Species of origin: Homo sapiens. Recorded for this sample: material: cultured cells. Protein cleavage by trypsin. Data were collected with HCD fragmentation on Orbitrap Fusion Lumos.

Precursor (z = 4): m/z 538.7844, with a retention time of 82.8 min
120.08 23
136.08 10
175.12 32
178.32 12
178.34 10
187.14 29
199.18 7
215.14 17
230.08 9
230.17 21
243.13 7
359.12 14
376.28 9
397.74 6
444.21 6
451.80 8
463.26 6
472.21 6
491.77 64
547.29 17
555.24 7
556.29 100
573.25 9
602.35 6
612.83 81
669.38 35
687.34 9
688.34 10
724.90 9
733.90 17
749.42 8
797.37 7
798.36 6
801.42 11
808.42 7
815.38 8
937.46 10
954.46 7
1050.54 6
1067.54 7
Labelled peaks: 556.29 [y7++] | 612.83 [y8++] | 491.77 [y6++] | 669.38 [y9++] | 175.12 [y1+] | 187.14 [a2+] | 120.08 [immonium F] | 230.17 [whole tag] | 215.14 [b2+] | 547.29 [y7-H2O++] | 733.90 [y10++] | 359.12 [int NDE] | 573.25 [b5+] | 230.08 [int ND] | 724.90 [y10-H2O++] | 815.38 [b7+] | 555.24 [b5-H2O+] | 243.13 [int EL] | 797.37 [b7-H2O+] | 444.21 [b4+] | 463.26 [y5++] | 472.21 [int LNDE] | 397.74 [y4++]
Peptide candidates:
1. TLNDELEIIEGMK[TMT6plex]FDR, 0.99
Modified residues: a TMT 6/10/11-plex tag on K13
Calculated mass: 2151.1085 Da
Explained intensity: 79%
Bonds covered: 11 of 15
Source protein: 60 kDa heat shock protein, mitochondrial (HSPD1, P10809)
Position in protein: 206-221
Measured neutral mass: 2151.108 Da
Residues the ladder does not order: T1-L2, N3-D4, K13-D15